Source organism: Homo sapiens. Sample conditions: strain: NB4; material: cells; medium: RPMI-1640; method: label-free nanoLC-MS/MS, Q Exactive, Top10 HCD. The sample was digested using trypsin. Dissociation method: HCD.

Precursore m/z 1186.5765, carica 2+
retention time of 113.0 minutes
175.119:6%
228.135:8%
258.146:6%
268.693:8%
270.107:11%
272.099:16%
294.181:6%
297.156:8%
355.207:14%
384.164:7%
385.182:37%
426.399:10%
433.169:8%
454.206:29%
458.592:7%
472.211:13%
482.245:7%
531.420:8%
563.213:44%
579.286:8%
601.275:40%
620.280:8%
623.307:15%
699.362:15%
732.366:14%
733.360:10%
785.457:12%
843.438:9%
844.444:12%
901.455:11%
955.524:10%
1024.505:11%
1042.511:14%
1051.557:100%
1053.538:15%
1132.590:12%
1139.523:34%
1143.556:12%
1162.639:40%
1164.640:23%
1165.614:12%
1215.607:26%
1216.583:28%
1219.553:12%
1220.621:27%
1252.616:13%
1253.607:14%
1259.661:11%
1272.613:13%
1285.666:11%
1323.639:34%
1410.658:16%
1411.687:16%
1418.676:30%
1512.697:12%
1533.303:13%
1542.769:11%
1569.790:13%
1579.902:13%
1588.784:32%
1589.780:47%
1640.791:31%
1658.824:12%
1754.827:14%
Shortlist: {"[+43.0058]-NNLSFIETSALDSTNVEEAFK": "90%"}
Chemical formula: C102H158N26O39 | Calculated monoisotopic mass: 2371.1179 Da | Share of listed intensity explained: 33% | Bonds covered: 11 of 20 | Source protein: Ras-related protein Rab-11B (RAB11B, Q15907) | Residues: 146-166 | Organism: Homo sapiens | Precursor neutral mass: 2371.138 Da
Fragment ions: 601.275 is b5-H2O, 385.182 is b3, 1323.639 is y12, 1139.523 is y10, 1640.791 is y15, 454.206 is b4-H2O, 1216.583 is b11-NH3, 1215.607 is b11-H2O, 272.099 is b2, 1410.658 is y13, 623.307 is y5, 1042.511 is y19-NH3(2+), 732.366 is b6, 472.211 is b4, 1252.616 is y11, 1024.505 is y9, 294.181 is y2